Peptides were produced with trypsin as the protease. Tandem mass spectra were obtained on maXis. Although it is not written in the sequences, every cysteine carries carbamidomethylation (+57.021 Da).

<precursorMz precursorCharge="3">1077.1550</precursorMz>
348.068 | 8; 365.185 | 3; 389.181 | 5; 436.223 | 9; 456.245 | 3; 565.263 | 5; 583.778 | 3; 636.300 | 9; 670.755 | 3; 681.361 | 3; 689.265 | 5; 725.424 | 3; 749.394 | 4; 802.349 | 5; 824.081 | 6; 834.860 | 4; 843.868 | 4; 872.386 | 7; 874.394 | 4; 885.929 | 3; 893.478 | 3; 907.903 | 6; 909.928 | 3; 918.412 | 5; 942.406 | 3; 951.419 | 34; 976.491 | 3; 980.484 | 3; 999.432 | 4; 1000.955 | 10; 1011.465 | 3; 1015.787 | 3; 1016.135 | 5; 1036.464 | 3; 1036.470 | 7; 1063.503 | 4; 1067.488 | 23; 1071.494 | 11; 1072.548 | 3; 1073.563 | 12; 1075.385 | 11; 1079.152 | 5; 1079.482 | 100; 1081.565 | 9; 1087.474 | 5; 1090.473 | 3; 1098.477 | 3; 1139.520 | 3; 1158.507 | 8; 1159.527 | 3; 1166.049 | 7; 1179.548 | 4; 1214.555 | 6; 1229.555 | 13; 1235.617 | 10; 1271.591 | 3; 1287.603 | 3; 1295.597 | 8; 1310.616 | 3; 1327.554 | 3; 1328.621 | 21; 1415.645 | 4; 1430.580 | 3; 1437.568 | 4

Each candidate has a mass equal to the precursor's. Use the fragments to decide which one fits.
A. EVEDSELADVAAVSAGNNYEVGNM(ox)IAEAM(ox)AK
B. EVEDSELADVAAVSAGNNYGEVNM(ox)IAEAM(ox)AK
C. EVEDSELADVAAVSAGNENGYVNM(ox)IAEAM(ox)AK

The answer is A, EVEDSELADVAAVSAGNNYEVGNM(ox)IAEAM(ox)AK. Number of matched b and y ions: 22 for A, 20 for B and 19 for C.

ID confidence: 99%
Annotated peaks:
- y18²⁺, 951.419
- y10, 1067.488
- b13, 1328.621
- b12, 1229.555
- y19²⁺, 1000.955
- y6, 636.300
- y4, 436.223
- y12, 1295.597
- b11, 1158.507
- y16²⁺, 872.386
- y20²⁺, 1036.470
- y17²⁺, 907.903
- y24²⁺, 1214.555
- b10, 1087.474
- b6, 689.265
- b7, 802.349
- y5, 565.263
- y15²⁺, 843.868
- b14, 1415.645
- y7, 749.394
- y15-H2O²⁺, 834.860
- b13-H2O, 1310.616
- y18-H2O²⁺, 942.406
- y11²⁺, 583.778
- y3, 365.185